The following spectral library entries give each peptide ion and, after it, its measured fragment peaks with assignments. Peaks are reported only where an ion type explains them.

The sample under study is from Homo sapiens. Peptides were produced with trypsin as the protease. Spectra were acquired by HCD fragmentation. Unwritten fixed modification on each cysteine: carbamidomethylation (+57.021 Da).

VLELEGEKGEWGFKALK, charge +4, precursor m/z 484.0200
120.081 9 F immonium
129.103 26 y1-H2O
130.087 10 y1-NH3
147.113 15 y1
159.092 17 W immonium
185.165 100 a2
187.072 5 int EG
213.160 28 b2
215.139 62 int LE-CO
225.123 13 int LE-H2O
243.134 45 int LE
260.197 5 y2
313.223 4 y3-H2O
315.166 3 int GEK
316.113 3 int EGE
331.234 9 y3
333.193 7 int GFK
342.204 2 b3
356.219 2 int LEL
416.741 2 y7-NH3^2+
425.253 14 y7^2+
459.328 5 y4
531.290 3 y14^3+
574.303 5 y15^3+
582.333 4 y10^2+
606.398 5 y5
611.995 4 y16^3+
663.420 15 y6
666.855 4 y12-NH3^2+
675.363 17 y12^2+
730.879 7 y13-H2O^2+
739.886 12 y13^2+
740.388 15 y13^2+ M+1
787.428 2 y14-H2O^2+
796.429 17 y14^2+
849.500 8 y7
860.951 4 y15^2+
1035.565 5 y9
Confidence in the match: highly likely